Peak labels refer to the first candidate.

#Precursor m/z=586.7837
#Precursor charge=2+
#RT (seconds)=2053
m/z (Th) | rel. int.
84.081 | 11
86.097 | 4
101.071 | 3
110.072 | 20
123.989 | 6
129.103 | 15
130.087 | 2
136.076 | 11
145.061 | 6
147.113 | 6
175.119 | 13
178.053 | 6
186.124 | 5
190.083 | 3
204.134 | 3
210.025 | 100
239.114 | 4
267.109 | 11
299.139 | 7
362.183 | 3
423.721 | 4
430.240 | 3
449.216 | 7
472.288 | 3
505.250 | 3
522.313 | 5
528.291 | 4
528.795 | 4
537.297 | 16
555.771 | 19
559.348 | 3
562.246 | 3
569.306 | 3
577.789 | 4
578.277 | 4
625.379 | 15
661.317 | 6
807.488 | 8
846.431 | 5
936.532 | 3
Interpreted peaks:
147.113  y1
204.134  y2
562.246  y5
661.317  y6
846.431  y7
423.721  y7++
505.250  y8++
129.103  y1-H2O
130.087  y1-NH3
186.124  y2-H2O
299.139  a2
84.081  imm K-NH3
136.076  imm Y
Best match: YYK(+57.02)VDENGK
Confidence: 75%
Close rivals: none of these, probability 25%
Neutral mass: 1171.553 Da

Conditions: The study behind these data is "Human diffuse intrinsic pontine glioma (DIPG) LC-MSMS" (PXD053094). Organism: Homo sapiens. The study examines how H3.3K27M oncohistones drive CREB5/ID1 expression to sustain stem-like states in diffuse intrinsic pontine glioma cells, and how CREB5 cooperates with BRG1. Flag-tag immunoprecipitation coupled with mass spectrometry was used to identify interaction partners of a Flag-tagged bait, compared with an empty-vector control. Recorded for this sample: material: anti-Flag immunoprecipitate from whole-cell lysate; extract: Flag affinity pull-down, SDS-PAGE gel bands. Enzymatic digestion was performed using trypsin. Precursors were fragmented using HCD; instrument: Q Exactive HF.